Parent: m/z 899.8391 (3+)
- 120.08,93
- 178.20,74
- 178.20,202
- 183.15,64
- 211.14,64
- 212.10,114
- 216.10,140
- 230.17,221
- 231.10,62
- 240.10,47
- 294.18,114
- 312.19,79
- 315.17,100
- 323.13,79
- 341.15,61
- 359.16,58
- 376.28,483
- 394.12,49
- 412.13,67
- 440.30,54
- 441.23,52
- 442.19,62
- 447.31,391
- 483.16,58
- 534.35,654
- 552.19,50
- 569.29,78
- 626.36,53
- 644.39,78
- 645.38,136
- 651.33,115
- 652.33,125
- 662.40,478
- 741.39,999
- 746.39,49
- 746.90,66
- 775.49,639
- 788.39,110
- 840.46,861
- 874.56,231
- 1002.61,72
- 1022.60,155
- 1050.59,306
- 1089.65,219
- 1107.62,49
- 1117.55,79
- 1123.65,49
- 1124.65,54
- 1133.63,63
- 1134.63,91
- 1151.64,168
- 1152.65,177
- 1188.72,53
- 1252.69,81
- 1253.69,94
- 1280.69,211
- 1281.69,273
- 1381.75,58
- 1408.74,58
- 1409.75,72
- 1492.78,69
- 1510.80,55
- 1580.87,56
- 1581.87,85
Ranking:
- VALRGEDVPLTEQTVSQVLQSAK(+229.16) (99%)
Monoisotopic mass: 2696.4911 Da | Error: +1.6 ppm | Explained intensity: 81% | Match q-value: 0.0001 | Protein: Coatomer subunit zeta-1 (Copz1, P61924) | Location: 146-168 | Neutral mass: 2696.495 Da | Order not fixed by the main ion series: V1-R4, G5-E6, P9-L10
Marked peaks: 183.15 is int PL-CO, 211.14 is int PL, 216.10 is int SQ, 230.17 is cleaved tag, 231.10 is int TE, 294.18 is int PLT-H2O, 312.19 is int PLT, 315.17 is int VSQ, 341.15 is int TEQ-H2O, 359.16 is int TEQ, 376.28 is y1, 440.30 is b4, 441.23 is int PLTE, 447.31 is y2, 534.35 is y3, 569.29 is int PLTEQ, 626.36 is b6, 644.39 is y4-H2O, 662.40 is y4, 741.39 is b7, 746.39 is b14-H2O^2+, 746.90 is b14-H2O^2+ 13C, 775.49 is y5, 840.46 is b8, 874.56 is y6, 1002.61 is y7, 1022.60 is a10, 1050.59 is b10, 1089.65 is y8, 1123.65 is a11, 1124.65 is a11 13C, 1133.63 is b11-H2O, 1151.64 is b11, 1152.65 is b11 13C, 1188.72 is y9, 1252.69 is a12, 1253.69 is a12 13C, 1280.69 is b12, 1281.69 is b12 13C, 1408.74 is b13, 1409.75 is b13 13C

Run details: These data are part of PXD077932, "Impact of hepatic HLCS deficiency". Organism: Mus musculus. Recorded for this sample: run type: fraction series; material: liver; genotype: Hlcs floxed; time: 24 h fasted; tmt mix: eGFP-injected control and iCre-injected Hlcs liver knockout; fraction: 1. Digestion enzyme: trypsin. The spectra come from Orbitrap Fusion Lumos, and fragmentation was by HCD.